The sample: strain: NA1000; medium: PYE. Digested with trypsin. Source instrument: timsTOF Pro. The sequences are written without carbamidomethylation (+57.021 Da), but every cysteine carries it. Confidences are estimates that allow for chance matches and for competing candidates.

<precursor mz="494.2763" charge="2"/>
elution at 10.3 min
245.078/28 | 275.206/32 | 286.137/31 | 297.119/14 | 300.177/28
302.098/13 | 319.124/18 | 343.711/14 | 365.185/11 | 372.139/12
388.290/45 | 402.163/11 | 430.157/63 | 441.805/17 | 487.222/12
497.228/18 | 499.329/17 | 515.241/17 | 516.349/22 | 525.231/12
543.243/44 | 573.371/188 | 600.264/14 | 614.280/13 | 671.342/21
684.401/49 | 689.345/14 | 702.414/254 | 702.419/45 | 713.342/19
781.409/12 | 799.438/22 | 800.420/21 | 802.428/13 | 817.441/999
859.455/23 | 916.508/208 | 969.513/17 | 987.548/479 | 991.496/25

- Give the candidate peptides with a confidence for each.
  {"AVDEGQLKK": 0.99}

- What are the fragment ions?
  275.21 y2, 388.29 y3, 516.35 y4, 573.37 y5, 702.41 y6, 817.44 y7, 916.51 y8, 286.14 b3, 600.26 b6, 713.34 b7, 499.33 y4-NH3, 684.40 y6-H2O, 799.44 y7-H2O, 800.42 y7-NH3, 987.55 prec, 245.08 int DE, 302.10 int DEG, 430.16 int DEGQ

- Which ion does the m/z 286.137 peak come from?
  mz=286.137; ion=b3; description=the first 3 residues (AVD), charge 1+

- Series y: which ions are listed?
  y2, y3, y4, y5, y6, y7 and y8.